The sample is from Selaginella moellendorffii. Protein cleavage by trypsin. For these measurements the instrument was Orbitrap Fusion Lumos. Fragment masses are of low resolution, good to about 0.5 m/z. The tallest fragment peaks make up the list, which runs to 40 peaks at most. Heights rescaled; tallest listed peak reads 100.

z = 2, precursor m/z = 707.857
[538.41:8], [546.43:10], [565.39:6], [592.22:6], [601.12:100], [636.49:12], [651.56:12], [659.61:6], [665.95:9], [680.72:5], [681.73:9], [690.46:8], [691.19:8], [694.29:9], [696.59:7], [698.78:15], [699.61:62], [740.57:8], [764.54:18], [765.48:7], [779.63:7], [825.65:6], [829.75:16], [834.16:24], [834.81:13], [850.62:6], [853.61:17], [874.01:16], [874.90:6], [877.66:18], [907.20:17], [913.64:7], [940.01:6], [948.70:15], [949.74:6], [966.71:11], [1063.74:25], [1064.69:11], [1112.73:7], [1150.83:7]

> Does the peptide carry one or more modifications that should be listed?
No modification to report.

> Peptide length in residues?
Length: 13 residues.

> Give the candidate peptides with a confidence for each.
- TIHDAIQAFDGAR (99%)

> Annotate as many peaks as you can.
538.41 b5 | 565.39 y5 | 601.12 y11²⁺ | 636.49 y6 | 651.56 b6 | 764.54 y7 | 765.48 y7 iso1 | 779.63 b7 | 850.62 b8 | 877.66 y8 | 948.70 y9 | 949.74 y9 iso1 | 1063.74 y10 | 1064.69 y10 iso1 | 1112.73 b10

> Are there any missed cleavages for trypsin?
No missed cleavages.

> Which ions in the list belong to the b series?
b5, b6, b7, b8 and b10.

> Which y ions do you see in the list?
y5, y6, y7, y8, y9, y10 and y11.

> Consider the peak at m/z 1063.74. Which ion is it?
Ion y10 is the peak at m/z 1063.74: the last 10 residues (DAIQAFDGAR), charge 1+.